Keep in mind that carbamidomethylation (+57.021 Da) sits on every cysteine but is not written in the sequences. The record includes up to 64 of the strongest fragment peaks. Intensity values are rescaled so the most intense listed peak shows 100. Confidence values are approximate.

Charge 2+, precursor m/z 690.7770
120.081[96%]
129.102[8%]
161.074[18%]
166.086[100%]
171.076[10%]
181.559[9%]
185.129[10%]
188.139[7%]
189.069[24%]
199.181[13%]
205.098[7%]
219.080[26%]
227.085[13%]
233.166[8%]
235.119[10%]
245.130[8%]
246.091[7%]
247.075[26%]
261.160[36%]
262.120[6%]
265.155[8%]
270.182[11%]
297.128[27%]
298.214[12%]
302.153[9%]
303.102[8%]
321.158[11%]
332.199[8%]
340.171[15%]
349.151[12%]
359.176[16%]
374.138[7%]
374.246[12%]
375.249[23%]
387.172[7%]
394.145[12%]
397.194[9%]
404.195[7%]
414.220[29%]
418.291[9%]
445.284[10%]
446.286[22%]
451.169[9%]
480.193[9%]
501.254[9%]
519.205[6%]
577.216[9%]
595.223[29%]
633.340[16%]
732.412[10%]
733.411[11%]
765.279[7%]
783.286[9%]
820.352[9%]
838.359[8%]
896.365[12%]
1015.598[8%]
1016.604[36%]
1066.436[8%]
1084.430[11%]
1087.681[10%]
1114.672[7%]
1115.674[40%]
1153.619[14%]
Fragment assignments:
m/z 166.086: y1 +F
m/z 297.128: y2 +M
m/z 189.069: b2 +GM
m/z 302.153: b3 +L
m/z 359.176: b4 +G
m/z 838.359: b9
m/z 1084.430: b11 +MD
m/z 394.145: y3-H2O
m/z 820.352: b9-H2O
m/z 161.074: a2
m/z 262.120: int. GGF
m/z 349.151: int. SGGF
m/z 451.169: int. GFMD
m/z 120.081: imm(F)
Top hit: GMLGMSGGFMDMF (prob. 99%)
Elemental formula: C59H89N13O17S4 | Calculated monoisotopic mass: 1379.5382 Da | Error: +0.9 ppm | Cleavages seen: 6 of 12 | Stretches of unproven order: G1-M2, M5-F9, M10-D11

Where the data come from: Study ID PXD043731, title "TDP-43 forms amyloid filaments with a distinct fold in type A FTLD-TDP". The sample material stems from Homo sapiens. The study determines cryo-EM structures of assembled TDP-43 filaments from prefrontal cortex of individuals with type A FTLD-TDP. Mass spectrometry of the sarkosyl-insoluble, pronase-treated filament fraction was used to identify post-translational modifications of assembled TDP-43. The two runs are STAGE-tip fractions of chymotryptic digests; there is no control group. The peptides come from proteins digested with chymotrypsin. The spectra come from Orbitrap Eclipse, and fragmentation was by HCD.